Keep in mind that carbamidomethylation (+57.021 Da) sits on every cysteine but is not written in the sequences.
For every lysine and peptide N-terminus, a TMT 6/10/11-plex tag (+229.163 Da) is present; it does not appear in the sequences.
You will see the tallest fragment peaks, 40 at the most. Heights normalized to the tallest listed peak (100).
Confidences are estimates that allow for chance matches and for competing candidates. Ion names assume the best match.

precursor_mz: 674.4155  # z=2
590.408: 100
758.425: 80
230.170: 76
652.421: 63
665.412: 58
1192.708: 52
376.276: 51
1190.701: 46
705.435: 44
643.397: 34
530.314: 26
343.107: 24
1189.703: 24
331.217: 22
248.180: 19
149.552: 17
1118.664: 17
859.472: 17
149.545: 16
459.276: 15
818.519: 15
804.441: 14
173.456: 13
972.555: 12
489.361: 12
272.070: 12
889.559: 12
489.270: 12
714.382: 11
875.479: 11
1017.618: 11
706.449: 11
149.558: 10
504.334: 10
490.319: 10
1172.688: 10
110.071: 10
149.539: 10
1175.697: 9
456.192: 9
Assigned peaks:
376.28 → y1 +K
489.36 → y2 +L
590.41 → y3 +T
705.44 → y4 +N[Deamidated]
818.52 → y5 +L
889.56 → y6 +A
1017.62 → y7 +Q
331.22 → b1 +T
459.28 → b2 +Q
530.31 → b3 +A
643.40 → b4 +L
758.43 → b5 +N[Deamidated]
859.47 → b6 +T
972.56 → b7 +L
665.41 → prec-H2O 2+
230.17 → intact tag
Hits:
- TQALN[Deamidated]TLK (prob. 99%)
Share of listed intensity explained: 57%
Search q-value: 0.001
Precursor neutral mass: 1346.816 Da
Order taken from the database: none

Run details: Material from Homo sapiens was analysed. Conditions of this sample: material: sperm from semen; clinical group: normal. Digestion protease: trypsin. MS instrument: Orbitrap Fusion | fragmentation: HCD.